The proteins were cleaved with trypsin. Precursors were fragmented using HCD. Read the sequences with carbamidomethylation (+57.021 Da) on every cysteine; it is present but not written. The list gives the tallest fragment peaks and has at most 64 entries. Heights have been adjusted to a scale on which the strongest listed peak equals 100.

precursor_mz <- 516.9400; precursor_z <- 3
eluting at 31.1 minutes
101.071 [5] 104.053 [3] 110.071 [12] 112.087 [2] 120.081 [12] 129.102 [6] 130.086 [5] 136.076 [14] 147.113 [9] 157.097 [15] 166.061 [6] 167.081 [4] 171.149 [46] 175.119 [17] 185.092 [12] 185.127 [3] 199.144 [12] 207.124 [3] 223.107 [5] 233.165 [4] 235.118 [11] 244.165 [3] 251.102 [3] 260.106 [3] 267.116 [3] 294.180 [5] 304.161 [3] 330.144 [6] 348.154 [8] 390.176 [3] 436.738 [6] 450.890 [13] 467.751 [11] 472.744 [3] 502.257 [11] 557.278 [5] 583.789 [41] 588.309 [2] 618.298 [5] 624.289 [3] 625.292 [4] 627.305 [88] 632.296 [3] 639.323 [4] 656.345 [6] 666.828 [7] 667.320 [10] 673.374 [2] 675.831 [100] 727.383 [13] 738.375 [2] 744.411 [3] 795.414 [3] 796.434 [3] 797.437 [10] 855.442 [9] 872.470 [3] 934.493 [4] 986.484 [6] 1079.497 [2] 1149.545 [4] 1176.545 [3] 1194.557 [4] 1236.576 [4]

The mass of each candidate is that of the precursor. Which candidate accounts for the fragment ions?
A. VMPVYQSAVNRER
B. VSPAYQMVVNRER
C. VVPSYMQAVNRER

The answer is C, VVPSYMQAVNRER. Matches among the b and y ions: 4 for A, 3 for B and 11 for C.

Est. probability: 90%
Fragment annotation:
ion	m/z
Q immonium	101.071
M immonium	104.053
R-17 immonium	112.087
Y immonium	136.076
internal-PS-28	157.097
internal-PS-18	167.081
a2	171.149
y1	175.119
internal-PS	185.092
b2	199.144
internal-SY-28	223.107
internal-SY	251.102
internal-MQ	260.106
y2	304.161
internal-PSY-18	330.144
internal-PSY	348.154
y7^2	436.738
y11^3	450.890
y8^2	502.257
y4-17	557.278
y9^2	583.789
y10-18^2	618.298
y10^2	627.305
y5-17	656.345
y11-18^2	666.828
y11-17^2	667.320
y5	673.374
y11^2	675.831
y6-17	727.383
y6	744.411
y7-17	855.442
y7	872.470
y8-17	986.484
y9-17	1149.545
y10-17	1236.576